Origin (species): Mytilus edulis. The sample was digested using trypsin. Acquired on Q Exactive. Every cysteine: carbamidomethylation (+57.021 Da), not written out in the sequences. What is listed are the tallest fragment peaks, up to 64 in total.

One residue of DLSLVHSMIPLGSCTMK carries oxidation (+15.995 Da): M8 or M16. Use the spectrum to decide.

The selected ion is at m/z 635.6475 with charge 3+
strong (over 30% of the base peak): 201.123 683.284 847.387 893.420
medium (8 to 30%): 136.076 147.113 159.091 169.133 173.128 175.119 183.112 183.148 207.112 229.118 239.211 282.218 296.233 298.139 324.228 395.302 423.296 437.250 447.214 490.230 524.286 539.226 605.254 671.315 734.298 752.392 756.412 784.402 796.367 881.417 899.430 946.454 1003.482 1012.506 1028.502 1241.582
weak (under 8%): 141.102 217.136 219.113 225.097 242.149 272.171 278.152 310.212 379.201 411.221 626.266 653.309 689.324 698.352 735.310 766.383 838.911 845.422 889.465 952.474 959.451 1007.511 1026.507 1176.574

When tested against y(6) at 683.284, y(7) at 796.367 and y(8) at 893.420, the placement at M8 holds and the placement at M16 does not. The modification is located at M8, i.e. DLSLVHSM(+15.99)IPLGSCTMK.

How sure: high, 99%
Matched peaks: {"147.113": "y(1)", "201.123": "a(2)", "225.097": "int(HS)", "229.118": "b(2)", "278.152": "y(2)", "298.139": "b(3)-H2O", "324.228": "int(IPL)", "379.201": "y(3)", "411.221": "b(4)-H2O", "437.250": "int(SLVH)", "447.214": "y(8)^2+", "539.226": "y(4)", "626.266": "y(5)", "683.284": "y(6)", "689.324": "y(12)^2+", "752.392": "b(7)", "796.367": "y(7)", "838.911": "y(15)^2+", "881.417": "b(8)-H2O", "893.420": "y(8)", "899.430": "b(8)", "1012.506": "b(9)", "1176.574": "y(11)-CH4SO"}